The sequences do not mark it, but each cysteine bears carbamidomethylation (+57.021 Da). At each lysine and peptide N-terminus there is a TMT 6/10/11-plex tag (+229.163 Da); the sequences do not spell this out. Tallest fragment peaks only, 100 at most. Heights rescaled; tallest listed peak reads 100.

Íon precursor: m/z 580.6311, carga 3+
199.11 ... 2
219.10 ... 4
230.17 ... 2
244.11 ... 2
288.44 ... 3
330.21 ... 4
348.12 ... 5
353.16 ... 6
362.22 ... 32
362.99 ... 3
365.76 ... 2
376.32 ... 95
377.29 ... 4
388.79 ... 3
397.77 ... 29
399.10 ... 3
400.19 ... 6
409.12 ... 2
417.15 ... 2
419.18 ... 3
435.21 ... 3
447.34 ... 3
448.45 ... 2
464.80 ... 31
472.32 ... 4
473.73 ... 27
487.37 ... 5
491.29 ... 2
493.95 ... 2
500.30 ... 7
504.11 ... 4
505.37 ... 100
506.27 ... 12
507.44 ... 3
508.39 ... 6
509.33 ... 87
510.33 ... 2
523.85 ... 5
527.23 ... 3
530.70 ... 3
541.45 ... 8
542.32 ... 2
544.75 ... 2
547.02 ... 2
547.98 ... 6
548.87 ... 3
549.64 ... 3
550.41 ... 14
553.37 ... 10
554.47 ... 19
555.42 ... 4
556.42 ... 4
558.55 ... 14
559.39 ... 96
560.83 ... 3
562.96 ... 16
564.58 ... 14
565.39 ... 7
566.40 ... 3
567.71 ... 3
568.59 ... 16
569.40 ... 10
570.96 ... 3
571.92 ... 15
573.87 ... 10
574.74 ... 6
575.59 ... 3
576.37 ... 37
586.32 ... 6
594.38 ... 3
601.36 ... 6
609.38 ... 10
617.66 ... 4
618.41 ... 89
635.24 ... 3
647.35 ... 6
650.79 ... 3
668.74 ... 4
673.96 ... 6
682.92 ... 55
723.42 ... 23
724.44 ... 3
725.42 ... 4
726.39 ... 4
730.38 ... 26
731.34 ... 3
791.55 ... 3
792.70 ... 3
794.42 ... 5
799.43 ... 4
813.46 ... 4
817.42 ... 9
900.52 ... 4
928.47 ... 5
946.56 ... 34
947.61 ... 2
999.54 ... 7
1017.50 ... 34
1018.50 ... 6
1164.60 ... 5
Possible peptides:
- IEEESEAM(ox)AEK: very high
Modifications: oxidation on M8
Monoisotopic mass: 1738.8701 Da
Bond coverage: 9 of 10
Protein: Vacuolar protein sorting-associated protein 37C (VPS37C, A5D8V6)
Measured neutral mass: 1738.871 Da
Residues whose order the peaks leave open: I1-E2
Fragment assignments: 505.37 [y2], 559.39 [y3-NH3], 376.32 [y1], 618.41 [b9(2+)], 509.33 [b7(2+)], 682.92 [b10(2+)], 576.37 [y3], 1017.50 [b7], 946.56 [b6], 362.22 [y4(2+)], 464.80 [b6-H2O(2+)], 397.77 [y5(2+)], 473.73 [b6(2+)], 730.38 [b4], 723.42 [y4], 506.27 [y2 M+1], 609.38 [b9-H2O(2+)], 573.87 [b8-H2O(2+)], 817.42 [b5], 999.54 [b7-H2O], 601.36 [b3], 1018.50 [b7 M+1], 794.42 [y5], 1164.60 [b8], 487.37 [y2-H2O], 928.47 [b6-H2O], 377.29 [y1 M+1], 799.43 [b5-H2O], 472.32 [b2], 724.44 [y4 M+1], 731.34 [b4 M+1], 947.61 [b6 M+1]

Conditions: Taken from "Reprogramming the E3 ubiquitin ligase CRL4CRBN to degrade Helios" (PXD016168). The biological source of the sample is Homo sapiens. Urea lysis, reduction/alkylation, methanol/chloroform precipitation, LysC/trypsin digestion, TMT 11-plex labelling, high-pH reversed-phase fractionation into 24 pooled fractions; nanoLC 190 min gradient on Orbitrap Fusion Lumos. Recorded for this sample: run type: fraction series; strain: Jurkat; material: cells; health: T-cell acute lymphoblastic leukemia cell line; time: 4 hours; tmt channels: vehicle (DMSO) x3, ALV1 1 µM, ALV2 1 µM; fraction: 9. Digest: trypsin. Instrument: Orbitrap Fusion Lumos, CID. Fragment m/z values are accurate only to about 0.5.